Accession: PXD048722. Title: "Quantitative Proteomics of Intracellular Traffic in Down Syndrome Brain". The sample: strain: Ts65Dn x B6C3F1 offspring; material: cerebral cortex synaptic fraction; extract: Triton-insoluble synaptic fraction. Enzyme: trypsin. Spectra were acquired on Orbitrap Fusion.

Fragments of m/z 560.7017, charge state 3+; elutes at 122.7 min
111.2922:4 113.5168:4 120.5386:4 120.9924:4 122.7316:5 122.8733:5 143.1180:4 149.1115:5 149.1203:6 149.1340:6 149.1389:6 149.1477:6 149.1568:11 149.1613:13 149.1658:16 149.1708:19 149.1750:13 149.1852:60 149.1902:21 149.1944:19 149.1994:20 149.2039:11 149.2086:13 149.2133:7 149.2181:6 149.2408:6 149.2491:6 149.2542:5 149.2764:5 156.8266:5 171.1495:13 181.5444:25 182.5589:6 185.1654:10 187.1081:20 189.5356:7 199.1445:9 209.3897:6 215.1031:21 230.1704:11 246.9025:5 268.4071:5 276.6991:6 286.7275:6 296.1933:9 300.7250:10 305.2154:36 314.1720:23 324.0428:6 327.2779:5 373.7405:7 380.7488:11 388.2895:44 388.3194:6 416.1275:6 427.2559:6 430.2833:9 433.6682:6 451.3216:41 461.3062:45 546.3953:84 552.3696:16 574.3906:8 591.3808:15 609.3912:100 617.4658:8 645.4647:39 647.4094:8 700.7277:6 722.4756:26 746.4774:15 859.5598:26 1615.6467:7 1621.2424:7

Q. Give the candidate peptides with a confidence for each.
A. LK[TMTpro]VVDVIGTK[TMTpro] [very strong, 99%]

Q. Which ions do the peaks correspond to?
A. y1 = 451.3216; y2 = 552.3696; y3 = 609.3912; y4 = 722.4756; b2 = 546.3953; b3 = 645.4647; b5 = 859.5598; b5^2 = 430.2833; y3-H2O = 591.3808; y3-H2O^2 = 296.1933; a3 = 617.4658; int VVD = 314.1720; int VDVI = 427.2559; int K[TMTpro]VVD = 746.4774; cleaved tag = 305.2154